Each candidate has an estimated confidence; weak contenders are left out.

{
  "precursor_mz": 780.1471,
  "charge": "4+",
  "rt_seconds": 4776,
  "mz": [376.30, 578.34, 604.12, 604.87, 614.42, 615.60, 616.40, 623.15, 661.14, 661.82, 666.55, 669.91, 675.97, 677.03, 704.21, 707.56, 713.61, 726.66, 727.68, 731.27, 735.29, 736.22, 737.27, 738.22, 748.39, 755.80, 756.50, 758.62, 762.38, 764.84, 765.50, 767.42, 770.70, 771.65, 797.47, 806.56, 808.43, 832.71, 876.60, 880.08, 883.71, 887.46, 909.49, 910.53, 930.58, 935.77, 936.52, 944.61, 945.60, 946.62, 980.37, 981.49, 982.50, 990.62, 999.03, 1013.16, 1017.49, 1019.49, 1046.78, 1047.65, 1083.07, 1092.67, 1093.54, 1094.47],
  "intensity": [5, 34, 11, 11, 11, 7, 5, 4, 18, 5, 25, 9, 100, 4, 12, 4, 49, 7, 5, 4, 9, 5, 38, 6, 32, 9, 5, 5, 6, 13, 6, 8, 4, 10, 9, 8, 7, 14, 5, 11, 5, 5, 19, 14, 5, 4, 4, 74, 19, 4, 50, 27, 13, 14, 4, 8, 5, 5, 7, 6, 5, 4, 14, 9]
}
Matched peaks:
| m/z | ion |
|---|---|
| 623.15 | y5 |
| 737.27 | y6 +N |
| 808.43 | y7 +A |
| 909.49 | y8 +T |
| 980.37 | y9 +A |
| 1093.54 | y10 +I |
| 614.42 | b8 2+ |
| 755.80 | b10 2+ +PW |
| 806.56 | b11 2+ +T |
| 880.08 | b12 2+ +F |
| 944.61 | b13 2+ +E |
| 1013.16 | b14 2+ +H |
| 675.97 | b14 3+ |
| 713.61 | b15 3+ +I |
| 832.71 | b19 3+ |
| 738.22 | y6 13C |
| 981.49 | y9 13C |
| 1094.47 | y10 13C |
Proposed peptides:
1. [TMT6plex]-ERELNNQNPWTFEHIATANMFGIR 0.99
Chemical formula: C135[13C]4H210N39[15N]O40S
Calculated mass: 3116.5453 Da
Matched intensity: 53%
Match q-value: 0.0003
Source protein: Large ribosomal subunit protein uL16m (Mrpl16, Q99N93)
Position in protein: 204-227
Taxon: Mus musculus
Order not fixed by the main ion series: E1-N8, P9-W10, M20-R24

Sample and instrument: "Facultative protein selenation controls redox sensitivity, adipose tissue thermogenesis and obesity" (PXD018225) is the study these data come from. Sample species: Mus musculus. The proteins had been digested by trypsin. Spectra from LTQ Orbitrap Velos, fragmentation method CID. Fragment masses are of low resolution, good to about 0.5 m/z.